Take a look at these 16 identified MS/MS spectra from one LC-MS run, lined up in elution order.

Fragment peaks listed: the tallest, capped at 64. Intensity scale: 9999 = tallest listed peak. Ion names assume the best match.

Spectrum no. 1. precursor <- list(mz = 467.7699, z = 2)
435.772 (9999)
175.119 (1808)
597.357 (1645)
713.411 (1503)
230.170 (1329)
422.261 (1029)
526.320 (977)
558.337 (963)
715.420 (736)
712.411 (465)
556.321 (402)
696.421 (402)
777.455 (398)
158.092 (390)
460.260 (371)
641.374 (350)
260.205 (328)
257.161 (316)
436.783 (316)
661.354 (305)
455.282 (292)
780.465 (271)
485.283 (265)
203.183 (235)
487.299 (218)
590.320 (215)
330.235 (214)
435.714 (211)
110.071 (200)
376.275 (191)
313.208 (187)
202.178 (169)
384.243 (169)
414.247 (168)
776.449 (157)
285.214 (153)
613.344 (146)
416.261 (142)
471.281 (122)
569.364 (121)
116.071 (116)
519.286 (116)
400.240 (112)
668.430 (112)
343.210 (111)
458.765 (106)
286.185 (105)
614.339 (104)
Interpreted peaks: 435.772 precursor-CH4SO++, 175.119 y1, 597.357 b5-CH4SO, 230.170 intact tag, 526.320 b4-CH4SO, 558.337 y6, 696.421 b6-CH4SO, 158.092 y1-NH3, 257.161 y2-NH3, 661.354 b5, 455.282 b3-CH4SO, 487.299 y5, 590.320 b4, 384.243 b2-CH4SO, 416.261 y4, 458.765 precursor-H2O++
Leading candidate: (+229.16)-M(+15.99)AAAAVR, probability 98%
Modifications: a TMT 6/10/11-plex tag on the N-terminus and oxidation on M1
Intensity explained: 67%

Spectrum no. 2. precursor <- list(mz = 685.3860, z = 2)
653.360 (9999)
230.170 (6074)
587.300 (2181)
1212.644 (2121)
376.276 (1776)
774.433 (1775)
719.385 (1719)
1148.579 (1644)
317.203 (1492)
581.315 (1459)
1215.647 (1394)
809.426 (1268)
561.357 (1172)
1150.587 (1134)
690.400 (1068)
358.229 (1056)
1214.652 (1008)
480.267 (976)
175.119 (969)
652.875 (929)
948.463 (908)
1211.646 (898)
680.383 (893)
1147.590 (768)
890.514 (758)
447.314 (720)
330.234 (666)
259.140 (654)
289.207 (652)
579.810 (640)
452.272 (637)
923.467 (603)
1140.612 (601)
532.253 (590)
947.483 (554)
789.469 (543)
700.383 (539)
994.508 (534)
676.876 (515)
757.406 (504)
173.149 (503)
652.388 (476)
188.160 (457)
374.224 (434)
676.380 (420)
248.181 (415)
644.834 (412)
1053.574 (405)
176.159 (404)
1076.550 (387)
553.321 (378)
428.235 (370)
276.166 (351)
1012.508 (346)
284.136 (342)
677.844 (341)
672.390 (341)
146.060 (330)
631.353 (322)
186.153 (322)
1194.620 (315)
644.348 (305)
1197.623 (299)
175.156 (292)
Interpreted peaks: 230.170 intact tag, 376.276 y1, 317.203 b1, 581.315 b3, 809.426 b5, 561.357 y3, 690.400 y4, 480.267 b2, 680.383 b4, 890.514 y6, 447.314 y2, 289.207 a1, 452.272 a2, 923.467 b6, 789.469 y5, 994.508 b7, 676.876 precursor-NH3++, 652.388 a4, 676.380 precursor-H2O++, 1053.574 y7, 553.321 a3, 672.390 y4-H2O
Leading candidate: (+229.16)-SYTVENAK(+229.16), probability 99%
Modifications: a TMT 6/10/11-plex tag on the N-terminus and a TMT 6/10/11-plex tag on K8
Intensity explained: 37%

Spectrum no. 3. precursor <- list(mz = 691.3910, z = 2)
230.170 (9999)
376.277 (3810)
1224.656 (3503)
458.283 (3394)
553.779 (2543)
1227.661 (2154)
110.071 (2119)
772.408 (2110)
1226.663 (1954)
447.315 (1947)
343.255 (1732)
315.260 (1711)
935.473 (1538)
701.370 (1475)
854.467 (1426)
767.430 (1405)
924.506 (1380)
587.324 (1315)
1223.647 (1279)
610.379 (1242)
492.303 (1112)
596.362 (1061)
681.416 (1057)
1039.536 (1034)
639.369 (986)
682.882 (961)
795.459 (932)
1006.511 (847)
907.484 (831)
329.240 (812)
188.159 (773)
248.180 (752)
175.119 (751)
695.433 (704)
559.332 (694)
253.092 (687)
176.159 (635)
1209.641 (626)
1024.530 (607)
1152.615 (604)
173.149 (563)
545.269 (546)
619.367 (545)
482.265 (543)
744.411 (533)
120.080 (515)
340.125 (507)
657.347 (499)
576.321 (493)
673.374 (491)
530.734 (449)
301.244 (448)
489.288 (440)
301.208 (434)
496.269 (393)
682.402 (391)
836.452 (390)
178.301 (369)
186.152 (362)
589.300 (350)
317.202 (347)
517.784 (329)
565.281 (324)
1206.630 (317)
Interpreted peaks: 230.170 intact tag, 376.277 y1, 458.283 b2, 772.408 b5, 447.315 y2, 343.255 b1, 315.260 a1, 935.473 b6, 701.370 b4, 924.506 y6, 587.324 b3, 610.379 y3, 681.416 y4, 1039.536 y7, 682.882 precursor-NH3++, 795.459 y5, 1006.511 b7, 907.484 y6-NH3, 559.332 a3, 744.411 a5, 673.374 a4
Leading candidate: (+229.16)-IDENAYAK(+229.16), probability 99%
Modifications: a TMT 6/10/11-plex tag on the N-terminus and a TMT 6/10/11-plex tag on K8
Intensity explained: 52%

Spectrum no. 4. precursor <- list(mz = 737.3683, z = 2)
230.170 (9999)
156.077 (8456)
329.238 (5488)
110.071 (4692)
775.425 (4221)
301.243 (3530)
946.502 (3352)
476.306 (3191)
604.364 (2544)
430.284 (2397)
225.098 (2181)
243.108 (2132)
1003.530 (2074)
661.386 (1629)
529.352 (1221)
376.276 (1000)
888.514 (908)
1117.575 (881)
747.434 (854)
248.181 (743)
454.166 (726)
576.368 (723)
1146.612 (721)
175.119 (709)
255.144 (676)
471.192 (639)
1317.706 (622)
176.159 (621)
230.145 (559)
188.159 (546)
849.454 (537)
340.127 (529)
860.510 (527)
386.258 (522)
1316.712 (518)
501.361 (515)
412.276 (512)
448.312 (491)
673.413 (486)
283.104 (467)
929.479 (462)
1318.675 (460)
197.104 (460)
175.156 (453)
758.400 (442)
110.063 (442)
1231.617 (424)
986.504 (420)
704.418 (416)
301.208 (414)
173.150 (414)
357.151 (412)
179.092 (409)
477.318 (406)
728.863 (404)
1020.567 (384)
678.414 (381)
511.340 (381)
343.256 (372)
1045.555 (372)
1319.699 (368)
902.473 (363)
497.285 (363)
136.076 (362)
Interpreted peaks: 230.170 intact tag, 156.077 y1, 329.238 b1, 110.071 Imm-H, 775.425 b5, 301.243 a1, 476.306 b2, 604.364 b3, 225.098 y2-H2O, 243.108 y2, 1003.530 b7, 661.386 b4, 888.514 b6, 1117.575 b8, 747.434 a5, 454.166 y4-NH3, 576.368 a3, 471.192 y4, 340.127 y3-NH3, 448.312 a2, 758.400 b5-NH3, 1231.617 b9, 986.504 b7-NH3, 357.151 y3, 728.863 precursor-NH3++
Leading candidate: (+229.16)-VFQGNLDNNSH, probability 99%
Modifications: a TMT 6/10/11-plex tag on the N-terminus
Intensity explained: 70%

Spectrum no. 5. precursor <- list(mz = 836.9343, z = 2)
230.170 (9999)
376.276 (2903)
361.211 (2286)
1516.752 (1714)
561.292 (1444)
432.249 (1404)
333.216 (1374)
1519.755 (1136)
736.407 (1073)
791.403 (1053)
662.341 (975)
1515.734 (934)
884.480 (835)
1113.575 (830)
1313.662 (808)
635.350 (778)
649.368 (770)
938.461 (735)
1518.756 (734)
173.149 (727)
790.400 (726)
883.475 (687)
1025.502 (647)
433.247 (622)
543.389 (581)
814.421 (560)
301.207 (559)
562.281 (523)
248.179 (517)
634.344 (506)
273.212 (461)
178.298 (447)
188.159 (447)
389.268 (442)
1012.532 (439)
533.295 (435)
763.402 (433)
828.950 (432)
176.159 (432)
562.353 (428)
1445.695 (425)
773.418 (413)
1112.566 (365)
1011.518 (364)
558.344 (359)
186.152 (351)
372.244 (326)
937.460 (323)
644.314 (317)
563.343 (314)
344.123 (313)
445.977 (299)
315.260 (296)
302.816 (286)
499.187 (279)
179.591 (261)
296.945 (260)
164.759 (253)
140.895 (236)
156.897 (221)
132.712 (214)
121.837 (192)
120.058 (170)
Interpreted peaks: 230.170 intact tag, 376.276 y1, 361.211 b1, 561.292 b3, 432.249 b2, 333.216 a1, 736.407 y5, 662.341 b4, 649.368 y4, 790.400 b5, 883.475 y6, 634.344 a4, 533.295 a3, 1112.566 y8, 1011.518 y7, 937.460 b6
Leading candidate: (+229.16)-MAETQFSSGEK(+229.16), probability 99%
Modifications: a TMT 6/10/11-plex tag on the N-terminus and a TMT 6/10/11-plex tag on K11
Intensity explained: 52%

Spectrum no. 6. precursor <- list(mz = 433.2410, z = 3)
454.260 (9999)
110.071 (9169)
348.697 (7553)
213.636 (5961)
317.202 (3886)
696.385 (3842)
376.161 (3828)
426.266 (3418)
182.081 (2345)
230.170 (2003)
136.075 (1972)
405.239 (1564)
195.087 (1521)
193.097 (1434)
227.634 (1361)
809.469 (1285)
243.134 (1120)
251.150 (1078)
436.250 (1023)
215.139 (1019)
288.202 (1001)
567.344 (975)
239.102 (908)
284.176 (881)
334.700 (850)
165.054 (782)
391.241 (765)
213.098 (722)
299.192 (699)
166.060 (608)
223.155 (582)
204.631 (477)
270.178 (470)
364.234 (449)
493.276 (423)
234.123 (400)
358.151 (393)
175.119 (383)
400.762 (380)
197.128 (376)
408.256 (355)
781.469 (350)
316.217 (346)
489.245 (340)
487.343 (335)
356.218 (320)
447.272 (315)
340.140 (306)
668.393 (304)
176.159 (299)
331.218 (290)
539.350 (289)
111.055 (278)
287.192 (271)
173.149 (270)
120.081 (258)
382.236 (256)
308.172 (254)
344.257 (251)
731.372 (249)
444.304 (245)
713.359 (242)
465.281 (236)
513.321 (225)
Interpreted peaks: 454.260 b2, 110.071 Imm-H, 348.697 b4++, 317.202 b1, 696.385 b4, 376.161 y3, 426.266 a2, 182.081 y1, 230.170 intact tag, 136.075 Imm-Y, 405.239 b5++, 195.087 internal HG, 227.634 b2++, 809.469 b5, 243.134 internal IE, 251.150 internal HI, 436.250 b2-H2O, 215.139 internal IE-CO, 567.344 b3, 239.102 y2, 284.176 b3++, 223.155 internal HI-CO, 364.234 internal IIH, 493.276 internal HIEI, 358.151 y3-H2O, 489.245 y4, 356.218 internal IEI, 668.393 a4, 539.350 a3, 308.172 internal IHG, 731.372 y6, 713.359 y6-H2O
Leading candidate: (+229.16)-SHIEIIHGY, probability 99%
Modifications: a TMT 6/10/11-plex tag on the N-terminus
Intensity explained: 76%

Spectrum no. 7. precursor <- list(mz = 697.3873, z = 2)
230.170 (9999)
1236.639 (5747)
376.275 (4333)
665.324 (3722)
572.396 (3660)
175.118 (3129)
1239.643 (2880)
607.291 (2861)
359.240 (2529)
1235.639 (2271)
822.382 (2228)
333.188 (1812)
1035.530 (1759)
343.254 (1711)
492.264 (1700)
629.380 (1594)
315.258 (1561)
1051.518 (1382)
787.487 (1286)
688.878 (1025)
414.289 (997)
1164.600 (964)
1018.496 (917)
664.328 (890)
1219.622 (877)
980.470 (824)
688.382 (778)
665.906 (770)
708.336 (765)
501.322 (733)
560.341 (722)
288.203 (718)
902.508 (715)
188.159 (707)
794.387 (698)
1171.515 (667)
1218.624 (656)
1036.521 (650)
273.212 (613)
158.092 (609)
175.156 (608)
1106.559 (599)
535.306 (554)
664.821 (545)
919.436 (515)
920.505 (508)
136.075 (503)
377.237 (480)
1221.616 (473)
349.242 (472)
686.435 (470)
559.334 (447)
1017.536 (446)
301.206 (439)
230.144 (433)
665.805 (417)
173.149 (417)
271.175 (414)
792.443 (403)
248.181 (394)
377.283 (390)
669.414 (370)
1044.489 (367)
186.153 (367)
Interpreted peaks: 230.170 intact tag, 175.118 y1, 359.240 y3, 1035.530 b7, 343.254 b1, 629.380 b4, 315.258 a1, 1051.518 y9, 688.878 precursor-NH3++, 414.289 b2, 1018.496 b7-NH3, 980.470 y8, 688.382 precursor-H2O++, 501.322 b3, 288.203 y2, 158.092 y1-NH3, 1106.559 b8, 920.505 b6, 136.075 Imm-Y, 271.175 y2-NH3, 792.443 b5
Leading candidate: (+229.16)-LASQYQDAIR, probability 99%
Modifications: a TMT 6/10/11-plex tag on the N-terminus
Intensity explained: 39%

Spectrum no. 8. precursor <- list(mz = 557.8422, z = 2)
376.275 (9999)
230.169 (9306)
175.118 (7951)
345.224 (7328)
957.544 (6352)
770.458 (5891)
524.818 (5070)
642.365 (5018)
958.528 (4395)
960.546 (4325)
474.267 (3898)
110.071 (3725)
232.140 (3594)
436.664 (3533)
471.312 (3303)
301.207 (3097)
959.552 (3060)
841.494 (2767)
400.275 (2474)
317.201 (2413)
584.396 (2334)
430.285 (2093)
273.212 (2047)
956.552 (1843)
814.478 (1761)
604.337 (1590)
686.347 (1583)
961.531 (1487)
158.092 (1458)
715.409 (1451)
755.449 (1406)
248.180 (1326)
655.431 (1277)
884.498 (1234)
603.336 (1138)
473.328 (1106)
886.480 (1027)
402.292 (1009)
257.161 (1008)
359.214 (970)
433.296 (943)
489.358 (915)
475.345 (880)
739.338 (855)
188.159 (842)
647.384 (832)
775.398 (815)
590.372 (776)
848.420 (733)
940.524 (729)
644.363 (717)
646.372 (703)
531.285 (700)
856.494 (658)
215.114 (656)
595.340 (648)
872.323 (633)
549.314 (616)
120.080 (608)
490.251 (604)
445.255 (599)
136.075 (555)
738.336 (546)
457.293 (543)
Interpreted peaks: 230.169 intact tag, 175.118 y1, 345.224 y3, 770.458 b6, 471.312 b3, 301.207 b1, 841.494 b7, 400.275 b2, 584.396 b4, 273.212 a1, 814.478 y8, 158.092 y1-NH3, 715.409 y7, 655.431 b5, 257.161 y2-NH3, 531.285 y5
Leading candidate: (+229.16)-AVAIADAVR, probability 99%
Modifications: a TMT 6/10/11-plex tag on the N-terminus
Intensity explained: 38%

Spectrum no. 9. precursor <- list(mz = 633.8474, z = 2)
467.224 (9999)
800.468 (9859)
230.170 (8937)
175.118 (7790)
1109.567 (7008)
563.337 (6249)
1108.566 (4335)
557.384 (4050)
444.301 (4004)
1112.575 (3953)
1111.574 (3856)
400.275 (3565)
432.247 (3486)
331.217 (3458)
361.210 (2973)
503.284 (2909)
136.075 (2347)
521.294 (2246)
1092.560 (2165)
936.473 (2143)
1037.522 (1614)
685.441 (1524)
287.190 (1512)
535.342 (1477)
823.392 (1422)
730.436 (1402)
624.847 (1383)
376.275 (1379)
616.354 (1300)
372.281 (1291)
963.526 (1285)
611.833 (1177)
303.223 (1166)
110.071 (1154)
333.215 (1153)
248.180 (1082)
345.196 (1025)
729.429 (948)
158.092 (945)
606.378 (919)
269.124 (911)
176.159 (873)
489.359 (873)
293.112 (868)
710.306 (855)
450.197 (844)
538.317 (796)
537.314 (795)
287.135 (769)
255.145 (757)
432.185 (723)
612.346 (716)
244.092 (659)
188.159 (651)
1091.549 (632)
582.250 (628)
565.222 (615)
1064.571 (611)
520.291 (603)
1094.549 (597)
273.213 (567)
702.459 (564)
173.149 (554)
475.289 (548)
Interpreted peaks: 467.224 y3, 800.468 b5, 230.170 intact tag, 175.118 y1, 557.384 b3, 444.301 b2, 331.217 b1, 136.075 Imm-Y, 936.473 y7, 685.441 b4, 823.392 y6, 624.847 precursor-H2O++, 963.526 b6, 303.223 a1, 158.092 y1-NH3, 293.112 internal YE, 710.306 y5, 450.197 y3-NH3, 287.135 y2-NH3, 244.092 internal QD, 582.250 y4, 565.222 y4-NH3
Leading candidate: (+229.16)-TLLQDYER, probability 99%
Modifications: a TMT 6/10/11-plex tag on the N-terminus
Intensity explained: 48%

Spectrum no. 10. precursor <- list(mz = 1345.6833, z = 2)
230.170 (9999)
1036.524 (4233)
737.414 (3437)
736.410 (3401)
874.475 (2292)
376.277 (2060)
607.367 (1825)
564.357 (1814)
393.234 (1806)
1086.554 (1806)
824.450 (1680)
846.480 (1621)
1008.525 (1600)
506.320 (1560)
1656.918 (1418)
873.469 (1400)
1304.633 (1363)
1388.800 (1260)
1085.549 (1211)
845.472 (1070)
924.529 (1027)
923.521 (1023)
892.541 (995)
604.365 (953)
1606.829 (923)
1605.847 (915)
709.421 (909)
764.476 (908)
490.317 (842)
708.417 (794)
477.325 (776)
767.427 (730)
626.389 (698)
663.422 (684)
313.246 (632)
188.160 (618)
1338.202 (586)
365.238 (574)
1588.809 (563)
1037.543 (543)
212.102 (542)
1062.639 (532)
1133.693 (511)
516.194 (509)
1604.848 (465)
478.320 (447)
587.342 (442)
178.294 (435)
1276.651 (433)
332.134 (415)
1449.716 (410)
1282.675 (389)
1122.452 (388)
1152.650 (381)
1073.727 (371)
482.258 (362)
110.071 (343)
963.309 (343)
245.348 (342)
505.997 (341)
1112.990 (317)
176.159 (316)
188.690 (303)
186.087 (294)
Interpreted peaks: 230.170 intact tag, 737.414 b4 isotope, 736.410 b4, 874.475 b5 isotope, 376.277 y1, 607.367 b3, 393.234 b1, 1086.554 b7 isotope, 824.450 y5, 846.480 a5 isotope, 506.320 b2, 873.469 b5, 1085.549 b7, 845.472 a5, 924.529 y6 isotope, 923.521 y6, 604.365 y3, 709.421 a4 isotope, 490.317 y2, 708.417 a4, 767.427 y4, 365.238 a1, 478.320 a2, 587.342 y3-NH3, 110.071 Imm-H
Leading candidate: (+229.16)-YLTEHPDPNNENIVGYNNK(+229.16) at M+1, probability 99%
Modifications: a TMT 6/10/11-plex tag on the N-terminus and a TMT 6/10/11-plex tag on K19
Intensity explained: 60%

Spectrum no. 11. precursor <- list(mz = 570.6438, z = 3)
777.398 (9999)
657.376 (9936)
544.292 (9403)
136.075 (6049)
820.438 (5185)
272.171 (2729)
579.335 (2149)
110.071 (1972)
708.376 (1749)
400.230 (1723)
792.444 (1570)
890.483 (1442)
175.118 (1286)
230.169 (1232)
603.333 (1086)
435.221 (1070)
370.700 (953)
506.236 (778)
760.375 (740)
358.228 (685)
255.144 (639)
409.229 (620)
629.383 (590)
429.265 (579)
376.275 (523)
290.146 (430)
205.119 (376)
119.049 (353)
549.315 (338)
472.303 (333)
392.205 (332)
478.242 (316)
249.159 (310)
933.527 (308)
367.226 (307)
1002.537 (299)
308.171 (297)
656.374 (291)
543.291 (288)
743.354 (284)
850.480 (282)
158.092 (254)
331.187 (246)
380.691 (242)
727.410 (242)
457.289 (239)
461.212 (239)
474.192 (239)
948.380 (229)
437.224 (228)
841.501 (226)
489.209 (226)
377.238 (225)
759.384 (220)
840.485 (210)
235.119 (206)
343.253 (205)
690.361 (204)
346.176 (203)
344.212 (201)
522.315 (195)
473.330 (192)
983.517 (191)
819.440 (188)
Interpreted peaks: 777.398 y7, 657.376 b4, 544.292 b3, 136.075 Imm-Y, 820.438 b5, 272.171 y2, 579.335 y5, 110.071 Imm-H, 708.376 y6, 792.444 a5, 890.483 y8, 175.118 y1, 230.169 intact tag, 760.375 y7-NH3, 358.228 b1, 255.144 y2-NH3, 409.229 y3, 629.383 a4, 429.265 b2, 205.119 y3++, 392.205 y3-NH3, 933.527 b6, 1002.537 b7, 308.171 internal GLH, 158.092 y1-NH3, 380.691 y7-NH3++, 759.384 y7-H2O, 235.119 internal HP, 690.361 y6-H2O, 346.176 y6-NH3++, 522.315 y4
Leading candidate: (+229.16)-QADLYIS(-18.01)EGLHPR, probability 90%
Modifications: a TMT 6/10/11-plex tag on the N-terminus and dehydration on S7
Intensity explained: 82%

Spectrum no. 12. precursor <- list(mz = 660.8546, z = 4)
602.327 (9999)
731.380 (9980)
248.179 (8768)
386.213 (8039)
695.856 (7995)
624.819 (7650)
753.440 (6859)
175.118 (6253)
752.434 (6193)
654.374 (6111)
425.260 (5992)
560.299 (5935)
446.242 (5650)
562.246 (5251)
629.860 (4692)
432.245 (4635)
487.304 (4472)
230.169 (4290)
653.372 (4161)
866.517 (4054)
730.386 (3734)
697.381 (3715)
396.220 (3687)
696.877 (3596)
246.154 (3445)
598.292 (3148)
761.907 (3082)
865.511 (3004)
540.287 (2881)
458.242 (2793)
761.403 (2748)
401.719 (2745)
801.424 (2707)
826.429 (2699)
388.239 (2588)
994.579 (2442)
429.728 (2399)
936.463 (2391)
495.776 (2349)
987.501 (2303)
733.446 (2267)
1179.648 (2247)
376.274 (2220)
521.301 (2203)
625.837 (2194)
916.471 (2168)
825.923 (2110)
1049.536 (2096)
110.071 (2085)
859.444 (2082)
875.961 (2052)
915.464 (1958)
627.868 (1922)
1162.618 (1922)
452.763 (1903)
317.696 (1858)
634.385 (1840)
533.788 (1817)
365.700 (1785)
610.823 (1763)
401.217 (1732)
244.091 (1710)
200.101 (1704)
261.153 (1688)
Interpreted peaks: 602.327 b4, 654.374 b17+++, 487.304 b3, 230.169 intact tag, 730.386 b5, 801.424 b6, 388.239 b2, 916.471 b8 isotope, 110.071 Imm-H, 915.464 b8, 1162.618 y22++
Leading candidate: (+229.16)-SAVDQAGGAQIVIDHLRSLC(+57.02)SIT, probability 90%
Modifications: a TMT 6/10/11-plex tag on the N-terminus and carbamidomethylation on C20
Intensity explained: 18%

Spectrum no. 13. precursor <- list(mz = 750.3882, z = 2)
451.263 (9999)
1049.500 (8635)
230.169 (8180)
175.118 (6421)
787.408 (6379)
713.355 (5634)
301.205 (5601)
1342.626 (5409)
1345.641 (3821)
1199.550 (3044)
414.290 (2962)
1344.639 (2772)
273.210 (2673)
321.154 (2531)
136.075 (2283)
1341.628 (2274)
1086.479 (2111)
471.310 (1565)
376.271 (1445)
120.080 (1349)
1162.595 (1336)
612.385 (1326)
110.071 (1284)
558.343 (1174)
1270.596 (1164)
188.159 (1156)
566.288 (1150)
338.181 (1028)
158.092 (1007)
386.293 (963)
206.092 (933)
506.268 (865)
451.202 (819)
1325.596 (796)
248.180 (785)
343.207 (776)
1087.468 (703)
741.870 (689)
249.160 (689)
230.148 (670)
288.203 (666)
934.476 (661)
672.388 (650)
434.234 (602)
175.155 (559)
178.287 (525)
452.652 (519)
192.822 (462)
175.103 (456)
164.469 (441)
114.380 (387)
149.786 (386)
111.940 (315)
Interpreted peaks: 451.263 y3, 1049.500 b8, 230.169 intact tag, 175.118 y1, 787.408 b6, 713.355 y5, 301.205 b1, 1199.550 y10, 414.290 b2, 273.210 a1, 321.154 y2-NH3, 136.075 Imm-Y, 1086.479 y9, 471.310 b3, 120.080 Imm-F, 1162.595 b9, 558.343 b4, 566.288 y4, 338.181 y2, 158.092 y1-NH3, 386.293 a2, 741.870 precursor-NH3++, 934.476 b7, 672.388 b5, 434.234 y3-NH3
Leading candidate: (+229.16)-ALGSNDFDIYR, probability 99%
Modifications: a TMT 6/10/11-plex tag on the N-terminus
Intensity explained: 71%

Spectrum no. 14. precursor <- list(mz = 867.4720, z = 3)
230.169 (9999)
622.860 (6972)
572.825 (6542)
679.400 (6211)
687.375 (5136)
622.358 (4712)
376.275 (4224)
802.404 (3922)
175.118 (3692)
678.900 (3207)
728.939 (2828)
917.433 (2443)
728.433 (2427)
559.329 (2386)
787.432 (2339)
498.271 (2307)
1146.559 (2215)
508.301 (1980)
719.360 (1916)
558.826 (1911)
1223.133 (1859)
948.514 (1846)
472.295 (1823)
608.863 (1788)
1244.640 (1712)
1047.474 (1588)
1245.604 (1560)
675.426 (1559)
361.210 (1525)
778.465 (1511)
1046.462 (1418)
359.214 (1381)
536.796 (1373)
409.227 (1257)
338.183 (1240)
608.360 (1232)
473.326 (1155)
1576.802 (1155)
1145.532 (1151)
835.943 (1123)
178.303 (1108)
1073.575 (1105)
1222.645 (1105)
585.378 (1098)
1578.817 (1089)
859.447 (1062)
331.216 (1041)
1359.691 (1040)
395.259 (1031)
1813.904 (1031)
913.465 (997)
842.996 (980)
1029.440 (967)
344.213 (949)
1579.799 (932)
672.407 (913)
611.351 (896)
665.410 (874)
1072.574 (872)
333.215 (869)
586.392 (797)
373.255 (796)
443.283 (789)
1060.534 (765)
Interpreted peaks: 230.169 intact tag, 622.860 b7++ isotope, 572.825 b6++, 687.375 y6, 622.358 b7++, 802.404 y7, 175.118 y1, 678.900 b8++, 728.939 b9++ isotope, 917.433 y8, 728.433 b9++, 508.301 b5++, 948.514 b13-H2O++, 1047.474 y9 isotope, 361.210 b1, 1046.462 y9, 1145.532 y10, 395.259 b3++, 1029.440 y9-NH3, 333.215 a1, 373.255 y3
Leading candidate: (+229.16)-MAK(+229.16)PEEVLVVEN(+0.98)DQGEVVR, probability 99%
Modifications: a TMT 6/10/11-plex tag on the N-terminus, a TMT 6/10/11-plex tag on K3 and deamidation on N12
Intensity explained: 50%

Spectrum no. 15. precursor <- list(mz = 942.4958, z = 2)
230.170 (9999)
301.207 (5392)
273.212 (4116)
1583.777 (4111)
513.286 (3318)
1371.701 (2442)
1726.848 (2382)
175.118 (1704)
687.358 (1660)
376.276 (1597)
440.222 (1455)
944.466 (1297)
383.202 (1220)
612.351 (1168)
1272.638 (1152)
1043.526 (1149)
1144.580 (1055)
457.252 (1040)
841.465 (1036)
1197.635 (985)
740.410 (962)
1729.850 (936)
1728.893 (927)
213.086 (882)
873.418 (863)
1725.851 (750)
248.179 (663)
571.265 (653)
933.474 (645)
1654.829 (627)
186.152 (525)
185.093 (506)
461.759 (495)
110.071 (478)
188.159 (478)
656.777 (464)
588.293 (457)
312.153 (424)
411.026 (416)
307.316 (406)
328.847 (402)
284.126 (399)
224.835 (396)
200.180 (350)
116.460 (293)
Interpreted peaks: 230.170 intact tag, 301.207 b1, 273.212 a1, 1583.777 y15, 513.286 b3, 1371.701 y13, 175.118 y1, 687.358 y6, 440.222 y4-NH3, 944.466 y9, 383.202 y3-NH3, 612.351 b4, 1272.638 y12, 1043.526 y10, 1144.580 y11, 457.252 y4, 841.465 b6, 1197.635 b10, 740.410 b5, 213.086 internal PD, 873.418 y8, 571.265 y5-NH3, 933.474 precursor-H2O++, 185.093 internal PD-CO, 588.293 y5, 312.153 internal PDV
Leading candidate: (+229.16)-APDVQTVAGEVMGPQR, probability 99%
Modifications: a TMT 6/10/11-plex tag on the N-terminus
Intensity explained: 79%

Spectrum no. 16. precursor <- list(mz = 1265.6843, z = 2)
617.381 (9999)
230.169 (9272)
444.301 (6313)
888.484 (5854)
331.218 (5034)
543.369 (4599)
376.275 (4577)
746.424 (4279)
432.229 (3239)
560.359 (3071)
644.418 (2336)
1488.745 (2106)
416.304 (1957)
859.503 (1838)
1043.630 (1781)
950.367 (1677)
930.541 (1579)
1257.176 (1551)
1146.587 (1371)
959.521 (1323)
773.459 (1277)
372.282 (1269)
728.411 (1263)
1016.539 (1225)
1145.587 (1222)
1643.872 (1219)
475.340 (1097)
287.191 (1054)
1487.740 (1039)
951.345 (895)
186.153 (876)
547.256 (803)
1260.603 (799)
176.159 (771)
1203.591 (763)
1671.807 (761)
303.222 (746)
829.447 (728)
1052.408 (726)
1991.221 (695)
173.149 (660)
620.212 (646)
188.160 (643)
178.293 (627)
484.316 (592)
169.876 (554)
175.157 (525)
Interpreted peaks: 617.381 y4, 230.169 intact tag, 444.301 b2, 888.484 b6, 331.218 b1, 543.369 b3, 376.275 y1, 746.424 y5, 560.359 y3, 644.418 b4, 416.304 a2, 859.503 y6, 1043.630 y8, 930.541 y7, 1257.176 precursor-NH3++, 1146.587 b9 isotope, 959.521 b7, 773.459 b5, 728.411 y5-H2O, 1016.539 b8, 1145.587 b9, 1487.740 b13, 303.222 a1
Leading candidate: (+229.16)-TIVTEDAGEGGLDLAIEGPSK(+229.16), probability 99%
Modifications: a TMT 6/10/11-plex tag on the N-terminus and a TMT 6/10/11-plex tag on K21
Intensity explained: 76%

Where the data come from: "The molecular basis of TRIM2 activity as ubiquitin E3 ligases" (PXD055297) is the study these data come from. Organisms in this study: Homo sapiens and Mus musculus. The sample: method: TMT isobaric labelling, high pH reversed-phase fractionation, nanoLC-MS/MS DDA; fraction: fraction 10. The proteins were cleaved with trypsin. Peptides were fragmented with HCD.